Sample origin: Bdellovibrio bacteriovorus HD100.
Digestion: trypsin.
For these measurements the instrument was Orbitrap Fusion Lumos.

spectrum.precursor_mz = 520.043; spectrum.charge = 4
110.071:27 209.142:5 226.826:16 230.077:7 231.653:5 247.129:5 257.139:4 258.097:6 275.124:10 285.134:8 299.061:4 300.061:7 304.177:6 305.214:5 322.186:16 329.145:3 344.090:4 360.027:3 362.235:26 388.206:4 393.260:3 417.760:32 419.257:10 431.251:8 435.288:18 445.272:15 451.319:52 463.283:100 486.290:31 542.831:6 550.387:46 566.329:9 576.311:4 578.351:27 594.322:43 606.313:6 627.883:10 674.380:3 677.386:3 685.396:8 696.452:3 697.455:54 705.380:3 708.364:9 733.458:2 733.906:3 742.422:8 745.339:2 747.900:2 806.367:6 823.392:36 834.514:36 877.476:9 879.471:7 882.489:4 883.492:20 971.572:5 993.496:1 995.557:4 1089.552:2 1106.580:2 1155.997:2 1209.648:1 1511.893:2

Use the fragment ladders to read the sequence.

The precursor's neutral mass is 2076.143 Da, given m/z 520.043 and charge 4+.

y series, read from the C-terminus, beginning at water plus a proton (19.018):
y1 451.319: +432.301 = K(+304.21)
y2 550.387: +99.068 = V
y3 697.455: +147.068 = F
y4 834.514: +137.059 = H
y5 971.572: +137.058 = H
Delta (MH+ - last y): 1105.58 = a gap, not read here

b-ion ladder, read starting at the N-terminus, from a single proton (1.007):
b1 362.235: +361.228 = G with the terminal +304.21
b2 463.283: +101.048 = T
b3 594.322: +131.039 = M
b4 708.364: +114.042 = N
b5 823.392: +115.028 = D
b7 993.496: +170.104 = a gap that could be A + V, or G + L/I
b8 1106.580: +113.084 = L/I

These steps get as far as [+304.2071]-GTMND(170.104 Da)LHHFVK[+304.2071], leaving the gaps open. L is written for L/I.

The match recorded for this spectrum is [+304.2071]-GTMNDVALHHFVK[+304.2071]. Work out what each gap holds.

- VA: calculated 170.106, observed 170.104
Calculated mass 2076.144 Da; observed 2076.143 Da.

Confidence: confident
Assignments: 463.283 b2+ | 697.455 y3+ | 451.319 y1+ | 550.387 y2+ | 594.322 b3+ | 823.392 b5+ | 834.514 y4+ | 417.760 y4++ | 486.290 y5++ | 578.351 y7++ | 110.071 immonium H | 362.235 b1+ | 435.288 a2+ | 322.186 internal ALH | 445.272 b2-H2O+ | 627.883 y8++ | 275.124 internal HH | 708.364 b4+ | 566.329 a3+ | 685.396 y9++ | 285.134 internal HF | 742.422 y10++ | 230.077 internal ND | 542.831 y6++ | 806.367 b5-NH3+ | 305.214 cleaved tag | 247.129 internal HH-CO | 971.572 y5+ | 576.311 b3-H2O+ | 257.139 internal HF-CO | 388.206 internal LHH | 329.145 internal NDV | 733.906 y10-NH3++ | 1106.580 b8+ | 1089.552 b8-NH3+ | 993.496 b7+